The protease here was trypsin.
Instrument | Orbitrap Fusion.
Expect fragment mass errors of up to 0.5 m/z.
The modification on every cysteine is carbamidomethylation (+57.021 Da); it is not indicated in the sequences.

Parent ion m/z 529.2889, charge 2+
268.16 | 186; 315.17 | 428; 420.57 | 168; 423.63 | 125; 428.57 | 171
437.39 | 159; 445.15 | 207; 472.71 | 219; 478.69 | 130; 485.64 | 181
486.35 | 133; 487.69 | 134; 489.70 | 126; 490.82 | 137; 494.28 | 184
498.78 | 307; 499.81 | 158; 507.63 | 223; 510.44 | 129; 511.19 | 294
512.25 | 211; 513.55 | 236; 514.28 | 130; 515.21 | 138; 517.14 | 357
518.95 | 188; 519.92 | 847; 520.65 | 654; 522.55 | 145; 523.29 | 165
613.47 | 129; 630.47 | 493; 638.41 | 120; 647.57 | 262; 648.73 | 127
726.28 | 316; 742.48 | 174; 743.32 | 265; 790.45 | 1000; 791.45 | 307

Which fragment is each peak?
315.17	y3
613.47	y6
742.48	y7
437.39	y8++
445.15	b4
630.47	b6
743.32	b7
519.92	p-H2O++

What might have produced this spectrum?
ALMENAIPAK [0.99]

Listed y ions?
y3, y6, y7 and y8.

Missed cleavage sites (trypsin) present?
None were missed.